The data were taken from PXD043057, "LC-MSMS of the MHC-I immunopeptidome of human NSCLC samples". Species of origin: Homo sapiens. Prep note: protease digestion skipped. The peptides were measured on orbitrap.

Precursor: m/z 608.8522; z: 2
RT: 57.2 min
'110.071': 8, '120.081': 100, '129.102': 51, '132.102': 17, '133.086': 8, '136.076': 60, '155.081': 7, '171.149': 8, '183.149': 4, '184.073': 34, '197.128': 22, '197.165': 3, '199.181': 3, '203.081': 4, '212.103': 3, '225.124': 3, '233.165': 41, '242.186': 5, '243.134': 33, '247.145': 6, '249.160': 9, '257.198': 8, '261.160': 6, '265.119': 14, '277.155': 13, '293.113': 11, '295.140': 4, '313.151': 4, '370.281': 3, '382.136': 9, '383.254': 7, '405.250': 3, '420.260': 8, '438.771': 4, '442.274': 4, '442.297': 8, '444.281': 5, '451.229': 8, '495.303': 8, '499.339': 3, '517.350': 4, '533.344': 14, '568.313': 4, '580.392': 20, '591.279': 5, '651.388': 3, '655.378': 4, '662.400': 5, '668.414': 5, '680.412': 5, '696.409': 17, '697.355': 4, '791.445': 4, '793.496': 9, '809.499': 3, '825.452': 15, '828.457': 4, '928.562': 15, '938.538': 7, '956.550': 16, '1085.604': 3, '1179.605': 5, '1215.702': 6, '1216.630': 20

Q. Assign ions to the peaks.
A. y1 at 132.102, y6 at 828.457, b2 at 261.160, b4 at 517.350, b5 at 680.412, b6 at 793.496, b8 at 1085.604, y2-H2O at 243.134, b4-H2O at 499.339, b5-H2O at 662.400, a2 at 233.165, internal LK at 242.186, internal YL-CO at 249.160, internal KK at 257.198, internal YE-CO at 265.119, internal YL at 277.155, internal YE at 293.113, internal LKK at 370.281, internal KYL at 405.250, internal KKY at 420.260, internal LKKY at 533.344, internal KYLY at 568.313, imm. F at 120.081, imm. Y at 136.076

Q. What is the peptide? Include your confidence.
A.
- FLKKYLYEI, probability 0.99